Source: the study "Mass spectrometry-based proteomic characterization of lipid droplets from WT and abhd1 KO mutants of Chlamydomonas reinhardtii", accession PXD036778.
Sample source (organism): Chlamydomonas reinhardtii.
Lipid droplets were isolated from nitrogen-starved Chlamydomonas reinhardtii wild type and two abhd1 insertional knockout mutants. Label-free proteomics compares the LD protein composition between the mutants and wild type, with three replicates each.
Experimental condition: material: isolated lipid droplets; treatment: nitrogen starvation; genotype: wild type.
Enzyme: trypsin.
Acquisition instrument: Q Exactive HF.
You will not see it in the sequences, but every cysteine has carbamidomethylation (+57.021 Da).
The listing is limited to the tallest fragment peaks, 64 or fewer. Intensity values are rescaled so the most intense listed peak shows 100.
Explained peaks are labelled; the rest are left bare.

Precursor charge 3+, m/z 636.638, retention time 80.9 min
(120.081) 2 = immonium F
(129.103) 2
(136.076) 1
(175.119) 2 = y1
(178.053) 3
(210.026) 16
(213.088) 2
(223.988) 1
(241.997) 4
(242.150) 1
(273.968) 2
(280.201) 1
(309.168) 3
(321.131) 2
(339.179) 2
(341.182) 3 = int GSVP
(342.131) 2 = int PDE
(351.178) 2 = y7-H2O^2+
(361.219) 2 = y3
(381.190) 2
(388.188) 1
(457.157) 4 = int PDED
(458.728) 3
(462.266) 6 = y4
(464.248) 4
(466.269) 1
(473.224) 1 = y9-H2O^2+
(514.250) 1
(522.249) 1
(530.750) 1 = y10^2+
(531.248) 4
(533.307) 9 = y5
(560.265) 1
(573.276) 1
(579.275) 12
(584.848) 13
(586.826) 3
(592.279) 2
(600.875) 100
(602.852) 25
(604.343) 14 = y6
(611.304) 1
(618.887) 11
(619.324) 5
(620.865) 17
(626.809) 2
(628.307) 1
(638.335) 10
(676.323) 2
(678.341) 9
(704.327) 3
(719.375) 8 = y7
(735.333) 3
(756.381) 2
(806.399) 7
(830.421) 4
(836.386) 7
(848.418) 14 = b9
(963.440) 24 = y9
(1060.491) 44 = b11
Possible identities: {"LASDAFGSVPDEDAATSVR": 0.99}
Formula: C80H126N22O32 | Calculated monoisotopic mass: 1906.8908 Da | Explained intensity: 32% | From protein: mitochondrial processing peptidase (CHLRE_12g523850v5, A8J5P7) | Protein positions: 257-275 | Protein's organism: Chlamydomonas reinhardtii | Measured neutral mass: 1906.892 Da | Stretches of unproven order: L1-V9, S17-V18